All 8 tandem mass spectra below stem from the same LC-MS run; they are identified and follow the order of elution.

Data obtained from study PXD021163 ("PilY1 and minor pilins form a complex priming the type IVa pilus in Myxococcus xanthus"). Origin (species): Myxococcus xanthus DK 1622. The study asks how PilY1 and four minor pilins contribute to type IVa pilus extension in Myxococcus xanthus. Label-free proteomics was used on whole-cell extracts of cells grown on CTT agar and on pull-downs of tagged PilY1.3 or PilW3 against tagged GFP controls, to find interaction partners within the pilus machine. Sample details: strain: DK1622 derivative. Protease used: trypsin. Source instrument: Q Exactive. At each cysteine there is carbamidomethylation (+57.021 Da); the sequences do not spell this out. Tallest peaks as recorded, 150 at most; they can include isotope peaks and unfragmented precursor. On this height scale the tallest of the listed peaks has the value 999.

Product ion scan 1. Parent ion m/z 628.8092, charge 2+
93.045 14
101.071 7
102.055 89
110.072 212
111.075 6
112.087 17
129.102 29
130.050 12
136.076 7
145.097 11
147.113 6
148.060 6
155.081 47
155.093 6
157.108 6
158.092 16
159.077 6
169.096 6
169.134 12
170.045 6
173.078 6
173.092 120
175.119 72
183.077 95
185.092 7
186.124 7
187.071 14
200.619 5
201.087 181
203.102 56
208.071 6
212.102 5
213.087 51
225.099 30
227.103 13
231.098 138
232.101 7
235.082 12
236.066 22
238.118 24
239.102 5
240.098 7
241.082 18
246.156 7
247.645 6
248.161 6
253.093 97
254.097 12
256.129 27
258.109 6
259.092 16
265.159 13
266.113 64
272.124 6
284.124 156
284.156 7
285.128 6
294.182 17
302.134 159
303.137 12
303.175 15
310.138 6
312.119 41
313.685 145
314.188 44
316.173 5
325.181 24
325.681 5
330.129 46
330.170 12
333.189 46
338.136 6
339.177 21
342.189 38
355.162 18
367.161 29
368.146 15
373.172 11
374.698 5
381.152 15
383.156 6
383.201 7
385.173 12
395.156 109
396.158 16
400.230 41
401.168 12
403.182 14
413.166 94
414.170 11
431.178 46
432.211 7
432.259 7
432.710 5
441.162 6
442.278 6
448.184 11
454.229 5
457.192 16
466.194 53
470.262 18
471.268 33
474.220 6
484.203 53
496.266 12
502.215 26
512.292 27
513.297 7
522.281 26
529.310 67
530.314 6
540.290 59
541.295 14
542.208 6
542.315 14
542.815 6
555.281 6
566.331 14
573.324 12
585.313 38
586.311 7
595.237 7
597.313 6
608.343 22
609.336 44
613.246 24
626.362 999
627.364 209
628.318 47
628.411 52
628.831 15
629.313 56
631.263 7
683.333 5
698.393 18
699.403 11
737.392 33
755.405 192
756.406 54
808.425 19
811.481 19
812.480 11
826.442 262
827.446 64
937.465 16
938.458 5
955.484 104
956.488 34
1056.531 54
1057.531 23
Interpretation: EATEAEPPVSAR (confidence 0.99)
Molecular formula: C52H85N15O21 | Precursor error: -0.5 ppm | Explained intensity: 68% | Species: Myxococcus xanthus | Order taken from the database: E1-A2
Matched peaks: 175.119 (y1); 246.156 (y2); 333.189 (y3); 432.259 (y4); 529.310 (y5); 626.362 (y6); 313.685 (y6^2); 755.405 (y7); 826.442 (y8); 955.484 (y9); 1056.531 (y10); 201.087 (b2); 302.134 (b3); 431.178 (b4); 502.215 (b5); 631.263 (b6); 157.108 (y1-H2O); 158.092 (y1-NH3); 609.336 (y6-NH3); 737.392 (y7-H2O); 808.425 (y8-H2O); 555.281 (y11-H2O^2); 183.077 (b2-H2O); 284.124 (b3-H2O); 413.166 (b4-H2O); 484.203 (b5-H2O); 613.246 (b6-H2O); 102.055 (a1); 173.092 (a2); 403.182 (a4); 474.220 (a5); 159.077 (SA internal); 203.102 (TE-CO internal); 213.087 (TE-H2O internal); 227.103 (EP internal); 231.098 (TE internal); 294.182 (PPV internal); 312.119 (EAE-H2O internal); 330.129 (EAE internal); 373.172 (ATEA internal); 112.087 (immonium R-NH3); 232.101 (TE internal M+1); 285.128 (b3-H2O M+1); 303.137 (b3 M+1); 314.188 (y6^2 M+1); 414.170 (b4-H2O M+1); 530.314 (y5 M+1); 627.364 (y6 M+1); 756.406 (y7 M+1); 827.446 (y8 M+1); 956.488 (y9 M+1); 1057.531 (y10 M+1)

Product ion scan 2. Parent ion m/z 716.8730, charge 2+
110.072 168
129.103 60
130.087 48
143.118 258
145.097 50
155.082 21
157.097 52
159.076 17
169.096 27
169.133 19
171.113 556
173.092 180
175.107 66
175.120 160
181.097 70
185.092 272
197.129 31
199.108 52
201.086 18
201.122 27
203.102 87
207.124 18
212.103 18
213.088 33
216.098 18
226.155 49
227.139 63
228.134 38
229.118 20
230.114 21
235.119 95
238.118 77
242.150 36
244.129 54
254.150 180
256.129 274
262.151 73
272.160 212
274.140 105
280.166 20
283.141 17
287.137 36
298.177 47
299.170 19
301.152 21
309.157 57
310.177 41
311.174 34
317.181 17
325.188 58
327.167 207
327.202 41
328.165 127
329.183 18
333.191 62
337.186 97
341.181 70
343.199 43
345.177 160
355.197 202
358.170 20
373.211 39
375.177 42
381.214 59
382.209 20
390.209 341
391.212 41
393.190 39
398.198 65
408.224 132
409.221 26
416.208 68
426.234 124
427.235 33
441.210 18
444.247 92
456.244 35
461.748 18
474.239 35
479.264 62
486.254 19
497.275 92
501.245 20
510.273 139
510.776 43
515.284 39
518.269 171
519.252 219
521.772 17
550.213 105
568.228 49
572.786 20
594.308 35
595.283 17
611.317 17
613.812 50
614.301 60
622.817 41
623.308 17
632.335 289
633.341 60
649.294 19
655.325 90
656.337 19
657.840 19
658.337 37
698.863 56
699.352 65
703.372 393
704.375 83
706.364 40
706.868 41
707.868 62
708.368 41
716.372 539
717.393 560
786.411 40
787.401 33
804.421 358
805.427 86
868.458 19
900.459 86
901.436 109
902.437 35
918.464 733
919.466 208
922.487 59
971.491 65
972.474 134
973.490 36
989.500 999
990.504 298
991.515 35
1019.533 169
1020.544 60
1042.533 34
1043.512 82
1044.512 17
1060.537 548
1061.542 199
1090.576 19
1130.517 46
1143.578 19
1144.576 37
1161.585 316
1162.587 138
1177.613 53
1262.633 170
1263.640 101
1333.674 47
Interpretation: VATTAANTALEGASR (confidence 0.99)
Molecular formula: C58H101N19O23 | Precursor error: -0.2 ppm | Explained intensity: 66% | Species: Myxococcus xanthus | Order taken from the database: none
Matched peaks: 175.120 (y1); 262.151 (y2); 333.191 (y3); 390.209 (y4); 519.252 (y5); 632.335 (y6); 703.372 (y7); 804.421 (y8); 918.464 (y9); 989.500 (y10); 1060.537 (y11); 1161.585 (y12); 1262.633 (y13); 1333.674 (y14); 171.113 (b2); 272.160 (b3); 373.211 (b4); 444.247 (b5); 515.284 (b6); 501.245 (y5-H2O); 786.411 (y8-H2O); 787.401 (y8-NH3); 900.459 (y9-H2O); 901.436 (y9-NH3); 971.491 (y10-H2O); 972.474 (y10-NH3); 1042.533 (y11-H2O); 1043.512 (y11-NH3); 521.772 (y11-H2O^2); 1143.578 (y12-H2O); 572.786 (y12-NH3^2); 622.817 (y13-H2O^2); 623.308 (y13-NH3^2); 658.337 (y14-H2O^2); 254.150 (b3-H2O); 355.197 (b4-H2O); 426.234 (b5-H2O); 497.275 (b6-H2O); 611.317 (b7-H2O); 143.118 (a2); 707.868 (prec-H2O^2); 145.097 (AT-CO internal); 155.082 (AT-H2O internal); 159.076 (AS internal); 173.092 (AT internal); 175.107 (TT-CO internal); 185.092 (TT-H2O internal); 203.102 (TT internal); 216.098 (NT internal); 244.129 (TAA internal); 256.129 (ATT-H2O internal); 274.140 (ATT internal); 287.137 (ANT internal); 345.177 (ATTA internal); 358.170 (TAAN internal); 391.212 (y4 M+1); 427.235 (b5-H2O M+1); 633.341 (y6 M+1); 704.375 (y7 M+1); 708.368 (prec-H2O^2 M+1); 805.427 (y8 M+1); 902.437 (y9-NH3 M+1); 919.466 (y9 M+1); 990.504 (y10 M+1); 991.515 (y10 M+2); 1044.512 (y11-NH3 M+1); 1061.542 (y11 M+1); 1162.587 (y12 M+1); 1263.640 (y13 M+1)

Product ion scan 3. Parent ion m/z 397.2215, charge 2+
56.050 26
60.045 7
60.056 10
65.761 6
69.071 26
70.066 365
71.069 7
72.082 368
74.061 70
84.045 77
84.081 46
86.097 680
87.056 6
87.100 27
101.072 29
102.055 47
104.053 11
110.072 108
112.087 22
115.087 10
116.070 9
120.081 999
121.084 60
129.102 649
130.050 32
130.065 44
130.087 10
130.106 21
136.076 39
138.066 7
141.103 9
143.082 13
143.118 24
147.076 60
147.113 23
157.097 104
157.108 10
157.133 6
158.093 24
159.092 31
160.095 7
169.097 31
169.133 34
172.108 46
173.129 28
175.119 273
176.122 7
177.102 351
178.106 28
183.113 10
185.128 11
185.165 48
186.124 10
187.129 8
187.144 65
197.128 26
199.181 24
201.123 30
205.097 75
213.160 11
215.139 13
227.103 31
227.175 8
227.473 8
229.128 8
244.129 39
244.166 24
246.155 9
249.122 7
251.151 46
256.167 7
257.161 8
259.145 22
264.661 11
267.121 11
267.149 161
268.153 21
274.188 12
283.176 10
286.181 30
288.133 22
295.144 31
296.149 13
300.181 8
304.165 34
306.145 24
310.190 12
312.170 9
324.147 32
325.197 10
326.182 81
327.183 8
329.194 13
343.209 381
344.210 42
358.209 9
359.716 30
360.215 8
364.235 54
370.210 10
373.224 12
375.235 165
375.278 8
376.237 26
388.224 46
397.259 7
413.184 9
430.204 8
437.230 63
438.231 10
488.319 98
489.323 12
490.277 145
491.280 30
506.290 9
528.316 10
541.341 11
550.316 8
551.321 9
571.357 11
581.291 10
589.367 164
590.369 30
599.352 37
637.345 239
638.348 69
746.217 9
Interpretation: GVFFPAR (confidence 0.95)
Molecular formula: C39H56N10O8 | Precursor error: +0.2 ppm | Explained intensity: 54% | Species: Myxococcus xanthus | Order taken from the database: G1-V2
Matched peaks: 175.119 (y1); 246.155 (y2); 343.209 (y3); 490.277 (y4); 637.345 (y5); 157.097 (b2); 304.165 (b3); 157.108 (y1-H2O); 158.093 (y1-NH3); 229.128 (y2-NH3); 325.197 (y3-H2O); 326.182 (y3-NH3); 129.102 (a2); 141.103 (PA-CO internal); 169.097 (PA internal); 267.149 (FF-CO internal); 295.144 (FF internal); 70.066 (immonium P); 72.082 (immonium V); 112.087 (immonium R-NH3); 120.081 (immonium F); 71.069 (immonium P M+1); 121.084 (immonium F M+1); 176.122 (y1 M+1); 268.153 (FF-CO internal M+1); 296.149 (FF internal M+1); 327.183 (y3-NH3 M+1); 344.210 (y3 M+1); 491.280 (y4 M+1); 638.348 (y5 M+1)
Likely also present: GFTLTVR, charge 2, m/z 397.23; its peaks: 205.097 (b2); 274.188 (y2); 306.145 (b3); 375.235 (y3); 488.319 (y4); 589.367 (y5)

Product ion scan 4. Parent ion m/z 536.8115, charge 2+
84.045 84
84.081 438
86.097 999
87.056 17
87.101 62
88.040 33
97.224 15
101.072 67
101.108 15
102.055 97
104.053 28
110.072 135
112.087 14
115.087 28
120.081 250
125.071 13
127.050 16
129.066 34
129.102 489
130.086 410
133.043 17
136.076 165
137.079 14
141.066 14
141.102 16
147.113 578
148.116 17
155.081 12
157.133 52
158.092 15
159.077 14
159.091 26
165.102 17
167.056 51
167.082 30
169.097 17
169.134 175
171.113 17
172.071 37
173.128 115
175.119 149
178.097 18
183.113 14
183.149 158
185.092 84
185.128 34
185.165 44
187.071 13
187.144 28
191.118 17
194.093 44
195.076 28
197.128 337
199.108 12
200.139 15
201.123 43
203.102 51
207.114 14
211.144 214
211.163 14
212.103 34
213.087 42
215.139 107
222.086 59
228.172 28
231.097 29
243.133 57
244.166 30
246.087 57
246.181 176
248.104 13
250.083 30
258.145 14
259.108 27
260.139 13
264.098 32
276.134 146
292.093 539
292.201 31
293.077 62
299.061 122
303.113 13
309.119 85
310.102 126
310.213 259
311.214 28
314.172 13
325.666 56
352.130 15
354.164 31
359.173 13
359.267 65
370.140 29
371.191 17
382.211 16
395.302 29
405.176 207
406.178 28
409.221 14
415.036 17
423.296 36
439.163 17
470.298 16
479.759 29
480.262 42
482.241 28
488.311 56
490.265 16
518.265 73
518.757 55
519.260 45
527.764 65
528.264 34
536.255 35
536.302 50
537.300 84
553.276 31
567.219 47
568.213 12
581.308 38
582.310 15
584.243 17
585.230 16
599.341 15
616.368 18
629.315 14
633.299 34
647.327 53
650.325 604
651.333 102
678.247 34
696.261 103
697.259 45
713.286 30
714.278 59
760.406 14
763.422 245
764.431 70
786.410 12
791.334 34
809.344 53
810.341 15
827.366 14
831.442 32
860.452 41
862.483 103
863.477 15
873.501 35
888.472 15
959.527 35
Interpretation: LPVLPAGSYR (confidence 0.99)
Molecular formula: C50H81N13O13 | Precursor error: +0.7 ppm | Explained intensity: 31% | Species: Myxococcus xanthus | Order taken from the database: G7-Y9
Matched peaks: 175.119 (y1); 482.241 (y4); 553.276 (y5); 650.325 (y6); 325.666 (y6^2); 763.422 (y7); 382.211 (y7^2); 862.483 (y8); 959.527 (y9); 480.262 (y9^2); 211.144 (b2); 310.213 (b3); 423.296 (b4); 158.092 (y1-NH3); 633.299 (y6-NH3); 292.201 (b3-H2O); 183.149 (a2); 395.302 (a4); 86.097 (immonium L/I); 112.087 (immonium R-NH3); 136.076 (immonium Y); 87.101 (immonium L/I M+1); 137.079 (immonium Y M+1); 311.214 (b3 M+1); 651.333 (y6 M+1); 764.431 (y7 M+1)

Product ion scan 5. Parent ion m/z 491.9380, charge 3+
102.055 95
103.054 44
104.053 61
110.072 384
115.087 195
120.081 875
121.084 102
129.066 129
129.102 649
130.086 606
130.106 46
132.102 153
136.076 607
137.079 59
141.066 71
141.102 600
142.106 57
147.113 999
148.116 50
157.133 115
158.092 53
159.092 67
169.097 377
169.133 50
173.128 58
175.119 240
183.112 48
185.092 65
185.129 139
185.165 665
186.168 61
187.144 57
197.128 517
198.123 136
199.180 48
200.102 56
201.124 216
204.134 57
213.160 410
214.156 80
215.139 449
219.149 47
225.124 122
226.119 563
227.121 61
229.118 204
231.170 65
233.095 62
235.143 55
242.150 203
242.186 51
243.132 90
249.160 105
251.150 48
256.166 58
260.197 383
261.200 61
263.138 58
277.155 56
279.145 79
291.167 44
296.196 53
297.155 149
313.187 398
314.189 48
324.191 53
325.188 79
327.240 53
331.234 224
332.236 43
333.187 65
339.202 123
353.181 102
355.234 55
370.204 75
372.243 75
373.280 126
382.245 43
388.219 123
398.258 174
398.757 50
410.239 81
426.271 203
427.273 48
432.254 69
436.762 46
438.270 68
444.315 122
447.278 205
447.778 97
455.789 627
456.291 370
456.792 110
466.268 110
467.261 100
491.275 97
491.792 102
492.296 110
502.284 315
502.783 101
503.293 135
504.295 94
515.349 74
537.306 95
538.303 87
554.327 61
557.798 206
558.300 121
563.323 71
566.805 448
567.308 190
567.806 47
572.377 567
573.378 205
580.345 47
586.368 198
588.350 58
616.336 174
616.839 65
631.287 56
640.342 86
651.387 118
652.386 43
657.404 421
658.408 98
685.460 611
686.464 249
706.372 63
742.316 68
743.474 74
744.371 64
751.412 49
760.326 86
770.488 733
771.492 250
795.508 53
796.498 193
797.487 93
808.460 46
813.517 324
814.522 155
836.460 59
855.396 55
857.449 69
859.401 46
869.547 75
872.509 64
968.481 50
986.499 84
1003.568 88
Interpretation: ELVEMEVRDLLK (confidence 0.98)
Molecular formula: C64H112N16O21S | Precursor error: +0.9 ppm | Explained intensity: 24% | Order taken from the database: E1-L2, V7-R8
Matched peaks: 147.113 (y1); 260.197 (y2); 373.280 (y3); 187.144 (y3^2); 743.474 (y6); 372.243 (y6^2); 872.509 (y7); 436.762 (y7^2); 1003.568 (y8); 502.284 (y8^2); 566.805 (y9^2); 616.336 (y10^2); 243.132 (b2); 986.499 (b8); 129.102 (y1-H2O); 130.086 (y1-NH3); 242.186 (y2-H2O); 557.798 (y9-H2O^2); 225.124 (b2-H2O); 324.191 (b3-H2O); 968.481 (b8-H2O); 102.055 (a1); 215.139 (a2); 104.053 (immonium M); 130.106 (y1-H2O M+1); 148.116 (y1 M+1); 261.200 (y2 M+1); 502.783 (y8^2 M+1); 558.300 (y9-H2O^2 M+1); 567.308 (y9^2 M+1); 567.806 (y9^2 M+2); 616.839 (y10^2 M+1)

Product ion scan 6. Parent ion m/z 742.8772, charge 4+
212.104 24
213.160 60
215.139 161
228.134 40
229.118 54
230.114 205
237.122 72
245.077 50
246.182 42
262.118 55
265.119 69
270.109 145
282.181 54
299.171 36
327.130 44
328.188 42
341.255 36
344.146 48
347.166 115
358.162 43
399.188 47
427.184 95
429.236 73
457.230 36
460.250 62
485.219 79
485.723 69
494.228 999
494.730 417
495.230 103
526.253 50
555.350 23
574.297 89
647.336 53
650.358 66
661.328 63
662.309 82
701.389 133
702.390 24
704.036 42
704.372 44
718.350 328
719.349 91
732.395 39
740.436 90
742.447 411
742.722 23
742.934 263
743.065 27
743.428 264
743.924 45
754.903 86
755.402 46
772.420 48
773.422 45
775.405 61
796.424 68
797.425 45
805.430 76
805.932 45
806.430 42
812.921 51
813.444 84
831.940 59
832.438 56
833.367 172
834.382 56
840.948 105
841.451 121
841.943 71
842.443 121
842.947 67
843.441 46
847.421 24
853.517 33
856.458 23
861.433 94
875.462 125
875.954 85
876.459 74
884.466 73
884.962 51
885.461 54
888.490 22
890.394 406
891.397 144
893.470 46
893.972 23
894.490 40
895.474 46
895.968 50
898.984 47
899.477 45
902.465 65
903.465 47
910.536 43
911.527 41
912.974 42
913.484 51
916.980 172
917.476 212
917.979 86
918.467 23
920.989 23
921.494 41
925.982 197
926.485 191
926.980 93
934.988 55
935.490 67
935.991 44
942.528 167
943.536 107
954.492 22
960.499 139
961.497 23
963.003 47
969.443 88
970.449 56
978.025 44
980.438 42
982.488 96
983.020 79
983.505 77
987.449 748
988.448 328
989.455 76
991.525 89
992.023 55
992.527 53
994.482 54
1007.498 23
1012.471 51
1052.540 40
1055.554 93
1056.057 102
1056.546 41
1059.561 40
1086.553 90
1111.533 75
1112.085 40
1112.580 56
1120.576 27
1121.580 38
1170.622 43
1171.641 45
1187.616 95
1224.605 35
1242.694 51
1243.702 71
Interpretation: KVLVDANLGWFHQTASTLPGDGSNLGDR (confidence 0.99)
Molecular formula: C130H202N38O42 | Precursor error: -1.4 ppm | Explained intensity: 55% | Order taken from the database: K1-L3, V4-D5, A6-N7, W10-F11, H12-Q13, G26-R28
Matched peaks: 347.166 (y3); 460.250 (y4); 574.297 (y5); 661.328 (y6); 718.350 (y7); 833.367 (y8); 890.394 (y9); 987.449 (y10); 494.228 (y10^2); 341.255 (b3); 555.350 (b5); 740.436 (b7); 853.517 (b8); 910.536 (b9); 1243.702 (b11); 754.903 (b13^2); 805.430 (b14^2); 840.948 (b15^2); 884.466 (b16^2); 934.988 (b17^2); 991.525 (b18^2); 969.443 (y10-H2O); 485.219 (y10-H2O^2); 796.424 (b14-H2O^2); 831.940 (b15-H2O^2); 875.462 (b16-H2O^2); 925.982 (b17-H2O^2); 983.020 (b18-NH3^2); 1059.561 (b20-H2O^2); 212.104 (QT-H2O internal); 213.160 (VL internal); 215.139 (TL internal); 228.134 (NL internal); 230.114 (QT internal); 270.109 (PGD internal); 299.171 (ANL internal); 327.130 (PGDG internal); 328.188 (LVD internal); 485.723 (y10-H2O^2 M+1); 494.730 (y10^2 M+1); 495.230 (y10^2 M+2); 719.349 (y7 M+1); 755.402 (b13^2 M+1); 805.932 (b14^2 M+1); 806.430 (b14^2 M+2); 832.438 (b15-H2O^2 M+1); 841.451 (b15^2 M+1); 884.962 (b16^2 M+1); 885.461 (b16^2 M+2); 891.397 (y9 M+1); 926.485 (b17-H2O^2 M+1); 926.980 (b17-H2O^2 M+2); 935.490 (b17^2 M+1); 935.991 (b17^2 M+2); 970.449 (y10-H2O M+1); 988.448 (y10 M+1); 989.455 (y10 M+2); 992.023 (b18^2 M+1); 992.527 (b18^2 M+2)

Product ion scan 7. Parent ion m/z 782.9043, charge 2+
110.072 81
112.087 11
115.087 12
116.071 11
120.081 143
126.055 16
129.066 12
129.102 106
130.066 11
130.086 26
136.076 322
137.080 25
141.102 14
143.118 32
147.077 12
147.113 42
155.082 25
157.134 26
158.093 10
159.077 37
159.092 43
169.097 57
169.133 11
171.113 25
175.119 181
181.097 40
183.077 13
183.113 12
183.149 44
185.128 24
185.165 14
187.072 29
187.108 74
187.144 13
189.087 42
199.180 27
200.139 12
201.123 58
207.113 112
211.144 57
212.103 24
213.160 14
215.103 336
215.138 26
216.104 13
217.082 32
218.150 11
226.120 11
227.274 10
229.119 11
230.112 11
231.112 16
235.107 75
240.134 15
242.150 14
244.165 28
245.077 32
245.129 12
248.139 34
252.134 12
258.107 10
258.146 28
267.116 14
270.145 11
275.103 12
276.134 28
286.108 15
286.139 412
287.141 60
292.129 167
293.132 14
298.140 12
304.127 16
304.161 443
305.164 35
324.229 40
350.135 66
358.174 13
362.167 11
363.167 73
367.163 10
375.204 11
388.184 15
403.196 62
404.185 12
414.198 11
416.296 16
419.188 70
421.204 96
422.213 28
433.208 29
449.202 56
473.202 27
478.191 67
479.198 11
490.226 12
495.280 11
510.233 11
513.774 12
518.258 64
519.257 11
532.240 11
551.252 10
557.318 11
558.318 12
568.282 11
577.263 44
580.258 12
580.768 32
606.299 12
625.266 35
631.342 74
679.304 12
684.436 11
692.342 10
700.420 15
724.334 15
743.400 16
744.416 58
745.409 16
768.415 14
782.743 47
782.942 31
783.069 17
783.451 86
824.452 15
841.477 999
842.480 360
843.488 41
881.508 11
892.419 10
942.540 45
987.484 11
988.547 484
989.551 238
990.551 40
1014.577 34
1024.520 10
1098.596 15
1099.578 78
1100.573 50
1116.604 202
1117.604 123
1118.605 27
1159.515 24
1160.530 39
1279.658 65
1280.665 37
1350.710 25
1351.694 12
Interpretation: VDAYQFPIIVDER (confidence 0.99)
Molecular formula: C72H109N17O22 | Precursor error: +0.5 ppm | Explained intensity: 74% | Species: Myxococcus xanthus | Order taken from the database: V1-D2, P7-I8
Matched peaks: 175.119 (y1); 304.161 (y2); 419.188 (y3); 518.258 (y4); 631.342 (y5); 841.477 (y7); 988.547 (y8); 1116.604 (y9); 1279.658 (y10); 1350.710 (y11); 215.103 (b2); 286.139 (b3); 449.202 (b4); 577.263 (b5); 724.334 (b6); 158.093 (y1-NH3); 824.452 (y7-NH3); 1098.596 (y9-H2O); 1099.578 (y9-NH3); 187.108 (a2); 258.146 (a3); 159.077 (DA-CO internal); 183.149 (PI-CO internal); 185.165 (IV-CO internal); 187.072 (DA internal); 207.113 (AY-CO internal); 211.144 (PI internal); 213.160 (IV internal); 217.082 (DE-CO internal); 235.107 (AY internal); 245.077 (DE internal); 245.129 (FP internal); 248.139 (QF-CO internal); 276.134 (QF internal); 292.129 (YQ internal); 324.229 (PII internal); 350.135 (DAY internal); 363.167 (AYQ internal); 478.191 (DAYQ internal); 510.233 (AYQF internal); 112.087 (immonium R-NH3); 120.081 (immonium F); 136.076 (immonium Y); 137.080 (immonium Y M+1); 216.104 (b2 M+1); 287.141 (b3 M+1); 293.132 (YQ internal M+1); 305.164 (y2 M+1); 479.198 (DAYQ internal M+1); 519.257 (y4 M+1); 842.480 (y7 M+1); 843.488 (y7 M+2); 989.551 (y8 M+1); 990.551 (y8 M+2); 1100.573 (y9-NH3 M+1); 1117.604 (y9 M+1); 1118.605 (y9 M+2); 1280.665 (y10 M+1)

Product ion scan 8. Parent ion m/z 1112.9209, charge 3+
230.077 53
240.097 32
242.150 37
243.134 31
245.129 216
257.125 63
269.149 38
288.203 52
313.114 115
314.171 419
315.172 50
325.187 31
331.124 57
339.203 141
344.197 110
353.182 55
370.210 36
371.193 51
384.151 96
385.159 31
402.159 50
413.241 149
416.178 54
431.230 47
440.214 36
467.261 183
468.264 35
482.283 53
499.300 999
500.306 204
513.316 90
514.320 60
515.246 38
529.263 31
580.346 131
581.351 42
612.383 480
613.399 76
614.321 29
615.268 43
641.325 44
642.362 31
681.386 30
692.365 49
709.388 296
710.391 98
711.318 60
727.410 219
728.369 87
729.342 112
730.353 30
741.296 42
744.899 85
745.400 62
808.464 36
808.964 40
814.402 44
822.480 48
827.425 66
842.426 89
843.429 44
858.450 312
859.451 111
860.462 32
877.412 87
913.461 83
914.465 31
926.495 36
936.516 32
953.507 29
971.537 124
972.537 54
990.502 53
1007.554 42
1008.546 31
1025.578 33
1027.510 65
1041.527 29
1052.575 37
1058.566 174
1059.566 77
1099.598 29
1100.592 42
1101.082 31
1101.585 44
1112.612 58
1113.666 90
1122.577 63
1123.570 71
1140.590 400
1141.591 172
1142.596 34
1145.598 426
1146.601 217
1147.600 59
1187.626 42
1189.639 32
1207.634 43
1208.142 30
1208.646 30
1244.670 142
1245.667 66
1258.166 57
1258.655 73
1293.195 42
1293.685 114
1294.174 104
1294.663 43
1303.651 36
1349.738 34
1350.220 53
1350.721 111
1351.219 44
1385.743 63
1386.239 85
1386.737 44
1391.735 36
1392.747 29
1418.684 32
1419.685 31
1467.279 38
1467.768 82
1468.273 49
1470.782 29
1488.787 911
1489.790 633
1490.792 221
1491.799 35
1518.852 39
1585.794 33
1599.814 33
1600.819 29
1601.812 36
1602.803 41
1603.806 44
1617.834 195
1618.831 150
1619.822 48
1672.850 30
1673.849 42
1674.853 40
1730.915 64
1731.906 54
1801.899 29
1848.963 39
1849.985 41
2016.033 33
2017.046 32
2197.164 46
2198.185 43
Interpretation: DVVVSGGDIANLPIQQLEPFVSSLMDIPNIR (confidence 0.99)
Molecular formula: C148H242N38O47S | Precursor error: -0.8 ppm | Explained intensity: 73% | Species: Myxococcus xanthus | Order taken from the database: D1-V3, S5-G7, P13-I14, P28-N29, I30-R31
Matched peaks: 288.203 (y2); 499.300 (y4); 612.383 (y5); 727.410 (y6); 858.450 (y7); 971.537 (y8); 1058.566 (y9); 1145.598 (y10); 1244.670 (y11); 1391.735 (y12); 1488.787 (y13); 744.899 (y13^2); 1617.834 (y14); 1730.915 (y15); 2197.164 (y19); 314.171 (b3); 413.241 (b4); 614.321 (b7); 729.342 (b8); 842.426 (b9); 913.461 (b10); 1027.510 (b11); 1140.590 (b12); 1350.721 (b14); 1848.963 (b18); 1470.782 (y13-H2O); 1599.814 (y14-H2O); 1122.577 (b12-H2O); 1123.570 (b12-NH3); 230.077 (GGD internal); 242.150 (IQ internal); 243.134 (LE internal); 245.129 (PF internal); 257.125 (QQ internal); 325.187 (NLP internal); 339.203 (PIQ internal); 344.197 (PFV internal); 353.182 (QLE-H2O internal); 370.210 (IQQ internal); 371.193 (QLE internal); 431.230 (PFVS internal); 440.214 (DIPN internal); 467.261 (PIQQ internal); 580.346 (PIQQL internal); 709.388 (PIQQLE internal); 315.172 (b3 M+1); 468.264 (PIQQ internal M+1); 500.306 (y4 M+1); 581.351 (PIQQL internal M+1); 710.391 (PIQQLE internal M+1); 745.400 (y13^2 M+1); 843.429 (b9 M+1); 859.451 (y7 M+1); 860.462 (y7 M+2); 914.465 (b10 M+1); 972.537 (y8 M+1); 1059.566 (y9 M+1); 1141.591 (b12 M+1); 1142.596 (b12 M+2); 1146.601 (y10 M+1); 1147.600 (y10 M+2); 1245.667 (y11 M+1); 1392.747 (y12 M+1); 1489.790 (y13 M+1); 1490.792 (y13 M+2); 1491.799 (y13 M+3); 1600.819 (y14-H2O M+1); 1601.812 (y14-H2O M+2); 1602.803 (y14-H2O M+3); 1618.831 (y14 M+1); 1619.822 (y14 M+2); 1731.906 (y15 M+1); 2198.185 (y19 M+1)